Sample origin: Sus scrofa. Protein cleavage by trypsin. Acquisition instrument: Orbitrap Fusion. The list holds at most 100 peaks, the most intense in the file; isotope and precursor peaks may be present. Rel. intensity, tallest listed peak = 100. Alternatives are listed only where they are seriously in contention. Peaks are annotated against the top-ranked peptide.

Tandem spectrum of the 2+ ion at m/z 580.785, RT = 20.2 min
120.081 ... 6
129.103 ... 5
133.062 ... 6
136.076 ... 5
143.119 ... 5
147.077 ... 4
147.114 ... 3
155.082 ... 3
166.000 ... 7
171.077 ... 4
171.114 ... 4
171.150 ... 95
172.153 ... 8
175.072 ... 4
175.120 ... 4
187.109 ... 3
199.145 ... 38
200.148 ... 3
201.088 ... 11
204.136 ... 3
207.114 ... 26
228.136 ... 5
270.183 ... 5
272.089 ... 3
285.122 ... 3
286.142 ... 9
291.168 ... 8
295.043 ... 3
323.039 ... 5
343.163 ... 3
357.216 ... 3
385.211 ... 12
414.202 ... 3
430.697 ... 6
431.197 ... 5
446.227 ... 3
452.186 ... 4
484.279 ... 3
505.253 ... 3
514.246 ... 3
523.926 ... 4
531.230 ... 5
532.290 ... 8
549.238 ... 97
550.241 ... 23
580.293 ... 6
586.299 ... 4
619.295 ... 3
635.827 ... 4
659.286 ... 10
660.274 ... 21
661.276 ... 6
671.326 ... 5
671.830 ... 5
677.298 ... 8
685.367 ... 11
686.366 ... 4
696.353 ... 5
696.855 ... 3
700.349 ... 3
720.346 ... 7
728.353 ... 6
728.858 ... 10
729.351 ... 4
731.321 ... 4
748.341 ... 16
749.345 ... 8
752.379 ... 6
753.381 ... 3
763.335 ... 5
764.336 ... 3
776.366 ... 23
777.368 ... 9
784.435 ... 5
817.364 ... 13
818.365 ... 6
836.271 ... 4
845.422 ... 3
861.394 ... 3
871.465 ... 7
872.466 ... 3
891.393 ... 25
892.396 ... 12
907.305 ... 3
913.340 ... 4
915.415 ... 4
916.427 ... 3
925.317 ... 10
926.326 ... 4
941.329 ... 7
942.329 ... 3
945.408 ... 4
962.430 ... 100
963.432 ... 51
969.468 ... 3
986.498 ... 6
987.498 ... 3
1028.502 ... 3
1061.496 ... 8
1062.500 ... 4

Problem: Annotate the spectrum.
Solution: y1 +K (147.114); y2 +G (204.136); y3 +S (291.168); y4 +C[Carboxymethyl] (452.186); y5 +P (549.238); y6 +Q (677.298); y7 +V (776.366); y8 +D (891.393); y9 +A (962.430); y10 +V (1061.496); b2 +VV (199.145); b3 +A (270.183); b4 +D (385.211); b5 +V (484.279); y1-H2O (129.103); y2-NH3 (187.109); y5-H2O (531.230); y6-H2O (659.286); y6-NH3 (660.274); y9-NH3 (945.408); a2 (171.150); a4 (357.216); internal-VA-CO (143.119); internal-VA (171.114); internal-VQ (228.136); internal-VAD (286.142); internal-DVQ (343.163); internal-ADVQ (414.202); a2 isotope (172.153); b2 isotope (200.148); y5 isotope (550.241); y6-NH3 isotope (661.276); y7 isotope (777.368); y8 isotope (892.396); y9 isotope (963.432); y10 isotope (1062.500)

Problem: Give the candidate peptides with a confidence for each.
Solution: VVADVQPC[Carboxymethyl]SGK [near certain]

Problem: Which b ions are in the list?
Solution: b2, b3, b4 and b5.

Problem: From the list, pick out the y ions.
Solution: y1, y2, y3, y4, y5, y6, y7, y8, y9 and y10.